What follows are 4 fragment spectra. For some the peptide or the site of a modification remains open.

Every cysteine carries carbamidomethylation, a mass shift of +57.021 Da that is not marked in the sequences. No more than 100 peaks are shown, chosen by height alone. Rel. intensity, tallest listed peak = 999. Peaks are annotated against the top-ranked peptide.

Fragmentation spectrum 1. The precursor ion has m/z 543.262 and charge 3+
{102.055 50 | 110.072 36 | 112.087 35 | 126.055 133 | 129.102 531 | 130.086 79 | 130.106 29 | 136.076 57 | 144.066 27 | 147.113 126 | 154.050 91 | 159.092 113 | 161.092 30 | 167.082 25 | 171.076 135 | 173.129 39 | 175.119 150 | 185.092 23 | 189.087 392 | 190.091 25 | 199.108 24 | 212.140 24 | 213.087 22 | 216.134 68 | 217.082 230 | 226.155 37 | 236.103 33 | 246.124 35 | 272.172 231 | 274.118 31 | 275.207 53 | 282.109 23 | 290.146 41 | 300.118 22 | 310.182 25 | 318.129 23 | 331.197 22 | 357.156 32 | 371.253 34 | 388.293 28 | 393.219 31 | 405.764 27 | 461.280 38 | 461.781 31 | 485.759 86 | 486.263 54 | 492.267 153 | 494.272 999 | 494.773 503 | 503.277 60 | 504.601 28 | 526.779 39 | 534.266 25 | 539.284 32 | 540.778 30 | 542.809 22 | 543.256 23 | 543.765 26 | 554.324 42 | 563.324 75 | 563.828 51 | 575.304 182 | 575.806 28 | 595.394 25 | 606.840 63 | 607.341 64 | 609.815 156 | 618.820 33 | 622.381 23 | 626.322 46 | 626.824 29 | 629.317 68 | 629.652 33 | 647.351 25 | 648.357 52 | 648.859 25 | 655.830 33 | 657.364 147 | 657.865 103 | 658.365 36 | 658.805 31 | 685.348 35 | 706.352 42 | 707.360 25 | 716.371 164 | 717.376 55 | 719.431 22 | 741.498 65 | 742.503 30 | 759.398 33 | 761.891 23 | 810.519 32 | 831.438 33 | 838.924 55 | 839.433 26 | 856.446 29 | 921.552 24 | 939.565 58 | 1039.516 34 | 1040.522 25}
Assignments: y1 +K 147.113; y2 +K 275.207; y3 +I 388.293; y6 +PKQ 741.498; y6 2+ 371.253; y10 2+ 655.830; y11 2+ +T 706.352; b2 +SE 217.082; b3 +T 318.129; y1-H2O 129.102; y1-NH3 130.086; y7-H3PO4 810.519; y7-H3PO4 2+ 405.764; y8-H3PO4 939.565; y9-H3PO4 2+ 563.324; y10-H3PO4 2+ 606.840; y11-H3PO4 2+ 657.364; b3-H2O 300.118; a2 189.087; precursor 3+ 543.256; internal-PKQIK 595.394; imm E 102.055; imm W 159.092; y1-H2O 13C 130.106; a2 13C 190.091; y9-H3PO4 2+ 13C 563.828; y10-H3PO4 2+ 13C 607.341; y11-H3PO4 2+ 13C 657.865; y11-H3PO4 2+ 13C2 658.365; y6 13C 742.503
Best hit: SETSWES(ph)PKQIKK, 99%

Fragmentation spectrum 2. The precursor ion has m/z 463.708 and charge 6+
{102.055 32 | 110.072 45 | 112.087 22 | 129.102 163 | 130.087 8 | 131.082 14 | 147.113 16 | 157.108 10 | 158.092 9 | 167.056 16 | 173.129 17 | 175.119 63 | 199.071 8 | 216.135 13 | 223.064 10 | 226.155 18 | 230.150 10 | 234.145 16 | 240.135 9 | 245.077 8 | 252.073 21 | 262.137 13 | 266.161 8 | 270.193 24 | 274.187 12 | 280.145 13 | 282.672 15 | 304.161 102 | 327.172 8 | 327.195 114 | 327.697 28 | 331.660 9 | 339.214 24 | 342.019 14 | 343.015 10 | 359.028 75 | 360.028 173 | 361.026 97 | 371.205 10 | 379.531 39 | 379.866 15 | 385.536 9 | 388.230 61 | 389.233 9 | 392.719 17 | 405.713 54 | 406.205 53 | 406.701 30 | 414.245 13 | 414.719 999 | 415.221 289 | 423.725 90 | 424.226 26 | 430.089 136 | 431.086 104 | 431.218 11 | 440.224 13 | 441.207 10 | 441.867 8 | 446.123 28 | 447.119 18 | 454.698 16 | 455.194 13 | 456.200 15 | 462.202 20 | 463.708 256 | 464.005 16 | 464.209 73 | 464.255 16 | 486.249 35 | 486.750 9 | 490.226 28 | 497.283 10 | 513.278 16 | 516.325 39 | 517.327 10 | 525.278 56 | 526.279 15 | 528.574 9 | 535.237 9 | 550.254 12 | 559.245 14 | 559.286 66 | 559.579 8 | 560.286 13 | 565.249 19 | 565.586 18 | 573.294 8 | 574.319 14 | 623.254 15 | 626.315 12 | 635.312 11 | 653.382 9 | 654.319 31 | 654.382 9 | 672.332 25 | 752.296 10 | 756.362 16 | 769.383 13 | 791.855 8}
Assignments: none
Best hit: none found

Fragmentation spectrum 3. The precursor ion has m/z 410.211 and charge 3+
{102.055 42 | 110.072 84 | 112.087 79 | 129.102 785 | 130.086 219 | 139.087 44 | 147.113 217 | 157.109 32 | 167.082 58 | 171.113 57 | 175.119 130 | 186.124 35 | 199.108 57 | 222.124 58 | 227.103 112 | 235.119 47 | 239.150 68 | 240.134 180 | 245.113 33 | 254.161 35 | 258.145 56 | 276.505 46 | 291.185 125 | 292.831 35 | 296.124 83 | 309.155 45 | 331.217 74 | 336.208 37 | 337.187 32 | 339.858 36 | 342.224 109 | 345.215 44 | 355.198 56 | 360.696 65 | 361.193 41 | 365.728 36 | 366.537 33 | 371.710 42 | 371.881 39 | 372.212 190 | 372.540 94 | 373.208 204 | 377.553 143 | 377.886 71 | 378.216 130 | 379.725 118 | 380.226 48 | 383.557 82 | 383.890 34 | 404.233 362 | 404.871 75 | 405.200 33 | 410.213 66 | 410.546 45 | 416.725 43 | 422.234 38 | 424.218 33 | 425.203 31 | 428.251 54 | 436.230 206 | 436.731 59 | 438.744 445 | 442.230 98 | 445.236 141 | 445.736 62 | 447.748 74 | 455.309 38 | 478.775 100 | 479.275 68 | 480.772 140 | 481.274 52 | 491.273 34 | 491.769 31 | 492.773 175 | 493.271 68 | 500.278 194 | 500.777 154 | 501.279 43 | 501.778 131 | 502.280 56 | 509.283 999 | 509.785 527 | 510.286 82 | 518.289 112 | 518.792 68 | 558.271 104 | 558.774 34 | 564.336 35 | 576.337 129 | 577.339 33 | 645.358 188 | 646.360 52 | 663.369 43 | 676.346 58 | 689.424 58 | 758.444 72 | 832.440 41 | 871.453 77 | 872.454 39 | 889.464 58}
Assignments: y1 +K 147.113; y3 +PE 373.208; y9 2+ 558.271; b2 +LG 171.113; b4 +KR 455.309; b6 +PH 689.424; b6 2+ 345.215; y1-H2O 129.102; y1-NH3 130.086; y2-H2O 258.145; y3-H2O 355.198; y4-H3PO4 442.230; y6-H3PO4 676.346; y7-H3PO4 832.440; y7-H3PO4 2+ 416.725; y8-H3PO4 2+ 480.772; y9-H3PO4 2+ 509.283; b6-H2O 2+ 336.208; b7-H3PO4 758.444; b7-H3PO4 2+ 379.725; b8-H3PO4 2+ 428.251; b9-H3PO4 2+ 492.773; precursor-H3PO4 3+ 377.553; precursor 3+ 410.213; internal-GKR 342.224; imm E 102.055; imm H 110.072; imm R-NH3 112.087; precursor-H3PO4 3+ 13C 377.886; b7-H3PO4 2+ 13C 380.226; precursor 3+ 13C 410.546; y8-H3PO4 2+ 13C 481.274; b9-H3PO4 2+ 13C 493.271; y9-H3PO4 2+ 13C 509.785; y9-H3PO4 2+ 13C2 510.286; y9 2+ 13C 558.774
Best hit: LGKRPHS(ph)PEK, 99%

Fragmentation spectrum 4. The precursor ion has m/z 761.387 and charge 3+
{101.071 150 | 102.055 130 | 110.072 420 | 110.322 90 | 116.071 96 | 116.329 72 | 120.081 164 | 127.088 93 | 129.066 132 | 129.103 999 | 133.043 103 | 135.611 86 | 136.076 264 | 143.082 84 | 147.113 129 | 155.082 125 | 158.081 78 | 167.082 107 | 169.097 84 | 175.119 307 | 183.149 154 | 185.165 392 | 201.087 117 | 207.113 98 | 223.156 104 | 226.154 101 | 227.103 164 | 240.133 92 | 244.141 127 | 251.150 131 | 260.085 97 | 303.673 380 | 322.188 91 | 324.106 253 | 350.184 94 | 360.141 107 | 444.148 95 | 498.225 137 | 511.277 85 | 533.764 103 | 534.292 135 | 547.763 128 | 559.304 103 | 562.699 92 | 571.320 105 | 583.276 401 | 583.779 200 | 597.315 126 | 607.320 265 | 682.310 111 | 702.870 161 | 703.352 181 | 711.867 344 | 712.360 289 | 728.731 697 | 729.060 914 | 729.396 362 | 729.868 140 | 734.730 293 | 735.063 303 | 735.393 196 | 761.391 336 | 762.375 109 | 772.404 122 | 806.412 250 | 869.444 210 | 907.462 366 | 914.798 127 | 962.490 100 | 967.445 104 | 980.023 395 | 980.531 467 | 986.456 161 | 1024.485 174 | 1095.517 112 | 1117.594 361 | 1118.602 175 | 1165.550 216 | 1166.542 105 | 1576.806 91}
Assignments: none
Best hit: unknown

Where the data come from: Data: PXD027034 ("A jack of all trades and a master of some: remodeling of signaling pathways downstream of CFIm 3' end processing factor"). The specimen is from Homo sapiens. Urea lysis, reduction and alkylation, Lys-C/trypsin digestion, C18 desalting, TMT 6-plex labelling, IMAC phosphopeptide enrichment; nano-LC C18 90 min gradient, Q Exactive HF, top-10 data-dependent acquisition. Instrument | Q Exactive HF.